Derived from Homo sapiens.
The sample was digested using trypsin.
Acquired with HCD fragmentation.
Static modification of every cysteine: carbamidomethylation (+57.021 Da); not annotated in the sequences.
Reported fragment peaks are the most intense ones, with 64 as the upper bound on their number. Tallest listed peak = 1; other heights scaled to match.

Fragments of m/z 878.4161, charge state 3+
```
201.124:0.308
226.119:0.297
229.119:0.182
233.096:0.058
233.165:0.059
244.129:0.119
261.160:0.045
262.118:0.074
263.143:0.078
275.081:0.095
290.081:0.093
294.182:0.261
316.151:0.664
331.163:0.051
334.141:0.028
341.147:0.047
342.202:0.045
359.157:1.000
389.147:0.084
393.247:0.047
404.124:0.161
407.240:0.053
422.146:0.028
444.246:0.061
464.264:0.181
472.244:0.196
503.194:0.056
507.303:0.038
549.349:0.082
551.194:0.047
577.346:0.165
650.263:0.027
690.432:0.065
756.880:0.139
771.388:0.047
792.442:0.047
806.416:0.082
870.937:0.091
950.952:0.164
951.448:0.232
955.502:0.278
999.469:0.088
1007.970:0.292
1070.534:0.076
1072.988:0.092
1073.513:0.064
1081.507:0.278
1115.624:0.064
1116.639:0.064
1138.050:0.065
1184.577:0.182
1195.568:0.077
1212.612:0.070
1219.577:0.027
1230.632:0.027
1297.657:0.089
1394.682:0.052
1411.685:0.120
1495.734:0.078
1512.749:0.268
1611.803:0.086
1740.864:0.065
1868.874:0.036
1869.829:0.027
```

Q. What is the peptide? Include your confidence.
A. [+43.0058]-SLDLFNCEVTNLNDYRENVFK (almost certain)

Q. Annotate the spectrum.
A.
m/z 294.182: y2
m/z 393.247: y3
m/z 507.303: y4
m/z 792.442: y6
m/z 955.502: y7
m/z 1070.534: y8
m/z 1184.577: y9
m/z 1297.657: y10
m/z 1411.685: y11
m/z 1512.749: y12
m/z 756.880: y12 2+
m/z 1611.803: y13
m/z 806.416: y13 2+
m/z 1740.864: y14
m/z 870.937: y14 2+
m/z 950.952: y15 2+
m/z 1007.970: y16 2+
m/z 1081.507: y17 2+
m/z 1138.050: y18 2+
m/z 1195.568: y19 2+
m/z 244.129: b2
m/z 359.157: b3
m/z 472.244: b4
m/z 999.469: b16 2+
m/z 1394.682: y11-NH3
m/z 1495.734: y12-NH3
m/z 1072.988: y17-NH3 2+
m/z 226.119: b2-H2O
m/z 341.147: b3-H2O
m/z 331.163: a3
m/z 444.246: a4
m/z 201.124: int. VT
m/z 229.119: int. LD
m/z 233.165: int. LF-CO
m/z 261.160: int. LF
m/z 262.118: int. FN
m/z 275.081: int. NC
m/z 290.081: int. CE
m/z 342.202: int. LDL
m/z 404.124: int. NCE
m/z 503.194: int. NCEV
m/z 551.194: int. FNCE
m/z 951.448: y15 2+ M+1

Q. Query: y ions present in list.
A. y2, y3, y4, y6, y7, y8, y9, y10, y11, y12, y13, y14, y15, y16, y17, y18 and y19.